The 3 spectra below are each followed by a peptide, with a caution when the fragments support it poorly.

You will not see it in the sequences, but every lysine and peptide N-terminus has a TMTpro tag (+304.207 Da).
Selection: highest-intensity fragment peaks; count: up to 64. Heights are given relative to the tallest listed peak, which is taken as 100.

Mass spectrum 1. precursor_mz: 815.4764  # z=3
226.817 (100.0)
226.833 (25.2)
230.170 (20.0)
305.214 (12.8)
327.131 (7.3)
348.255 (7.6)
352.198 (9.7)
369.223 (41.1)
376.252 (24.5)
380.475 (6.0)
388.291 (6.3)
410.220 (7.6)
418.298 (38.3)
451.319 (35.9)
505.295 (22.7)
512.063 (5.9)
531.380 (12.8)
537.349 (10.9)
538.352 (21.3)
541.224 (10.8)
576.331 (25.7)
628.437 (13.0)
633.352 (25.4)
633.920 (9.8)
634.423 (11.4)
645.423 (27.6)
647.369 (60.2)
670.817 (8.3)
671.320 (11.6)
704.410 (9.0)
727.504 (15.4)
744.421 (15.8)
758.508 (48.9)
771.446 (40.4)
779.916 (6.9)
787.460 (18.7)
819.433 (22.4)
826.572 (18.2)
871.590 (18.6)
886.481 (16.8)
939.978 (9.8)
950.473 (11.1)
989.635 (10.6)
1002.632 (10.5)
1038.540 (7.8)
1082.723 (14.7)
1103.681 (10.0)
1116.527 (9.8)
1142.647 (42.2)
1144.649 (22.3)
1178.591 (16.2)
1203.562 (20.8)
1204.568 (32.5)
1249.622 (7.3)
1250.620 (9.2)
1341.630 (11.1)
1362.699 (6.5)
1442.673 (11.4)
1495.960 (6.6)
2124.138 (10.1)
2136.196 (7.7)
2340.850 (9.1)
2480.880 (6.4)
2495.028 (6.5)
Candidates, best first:
1. AEQWMLDALAQKK	50%
2. AEQWMIDALAQKK	50%
Peaks accounted for (first sequence): 305.214 whole tag | 348.255 a1 | 376.252 b1 | 451.319 y1 | 505.295 b2 | 633.352 b3 | 633.920 y6++ | 634.423 y6++ isotope | 819.433 b4 | 950.473 b5 | 1082.723 y4 | 1178.591 b7 | 1249.622 b8 | 1250.620 b8 isotope | 1362.699 b9

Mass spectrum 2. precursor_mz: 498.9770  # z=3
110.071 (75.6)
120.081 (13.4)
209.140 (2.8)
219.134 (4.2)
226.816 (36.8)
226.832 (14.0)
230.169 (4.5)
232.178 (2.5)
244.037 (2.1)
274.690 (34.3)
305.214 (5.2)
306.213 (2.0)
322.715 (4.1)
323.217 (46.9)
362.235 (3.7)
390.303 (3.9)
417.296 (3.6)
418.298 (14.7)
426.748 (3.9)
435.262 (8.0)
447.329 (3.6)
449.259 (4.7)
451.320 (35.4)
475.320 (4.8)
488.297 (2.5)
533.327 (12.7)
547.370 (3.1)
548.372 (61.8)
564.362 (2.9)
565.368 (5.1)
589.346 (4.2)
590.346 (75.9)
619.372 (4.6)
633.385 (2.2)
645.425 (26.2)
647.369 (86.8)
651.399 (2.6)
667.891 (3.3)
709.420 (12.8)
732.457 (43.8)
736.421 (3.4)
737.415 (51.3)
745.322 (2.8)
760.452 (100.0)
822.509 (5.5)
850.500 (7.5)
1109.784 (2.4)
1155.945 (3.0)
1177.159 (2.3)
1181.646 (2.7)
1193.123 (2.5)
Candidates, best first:
1. GLDFIPPK	99%
Peaks accounted for: 120.081 Imm-F | 274.690 y2++ | 305.214 whole tag | 323.217 y3++ | 362.235 b1 | 447.329 a2 | 451.320 y1 | 475.320 b2 | 548.372 y2 | 590.346 b3 | 645.425 y3 | 709.420 a4 | 737.415 b4 | 822.509 a5 | 850.500 b5

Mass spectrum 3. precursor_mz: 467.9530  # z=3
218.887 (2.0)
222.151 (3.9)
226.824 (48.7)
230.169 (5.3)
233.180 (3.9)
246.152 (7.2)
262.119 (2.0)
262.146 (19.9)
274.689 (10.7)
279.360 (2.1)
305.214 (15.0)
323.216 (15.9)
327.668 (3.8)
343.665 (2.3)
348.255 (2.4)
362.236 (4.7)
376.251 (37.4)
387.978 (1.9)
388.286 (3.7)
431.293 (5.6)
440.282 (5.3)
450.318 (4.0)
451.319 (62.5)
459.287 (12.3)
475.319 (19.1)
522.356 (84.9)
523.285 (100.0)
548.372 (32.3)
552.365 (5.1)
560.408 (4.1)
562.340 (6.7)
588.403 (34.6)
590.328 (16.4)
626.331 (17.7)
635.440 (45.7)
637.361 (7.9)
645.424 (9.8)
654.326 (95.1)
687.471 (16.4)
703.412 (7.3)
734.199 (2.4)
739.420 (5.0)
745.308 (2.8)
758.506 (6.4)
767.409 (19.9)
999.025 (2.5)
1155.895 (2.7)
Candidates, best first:
1. AM[Oxidation]MLLAK	99%
Peaks accounted for: 305.214 whole tag | 348.255 a1 | 376.251 b1 | 440.282 y5++ | 451.319 y1 | 459.287 b2-CH4SO | 522.356 y2 | 523.285 b2 | 590.328 b3-CH4SO | 626.331 a3 | 635.440 y3 | 654.326 b3 | 703.412 b4-CH4SO | 767.409 b4
Likely also present: GLIVAPPK/3 at m/z 468.31, with 475.319 b2 | 548.372 y2 | 588.403 b3 | 645.424 y3 | 687.471 b4 | 758.506 b5

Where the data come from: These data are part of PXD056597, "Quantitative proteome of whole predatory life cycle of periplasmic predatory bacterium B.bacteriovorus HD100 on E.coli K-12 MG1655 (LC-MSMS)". Biological source: Bdellovibrio bacteriovorus HD100. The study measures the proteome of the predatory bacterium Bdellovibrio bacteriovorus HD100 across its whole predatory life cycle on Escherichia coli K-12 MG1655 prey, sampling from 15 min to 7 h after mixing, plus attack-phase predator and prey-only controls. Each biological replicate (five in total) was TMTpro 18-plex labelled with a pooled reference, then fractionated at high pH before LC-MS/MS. Digestion enzyme: trypsin. The mass spectrometer used for acquisition was Orbitrap Fusion Lumos.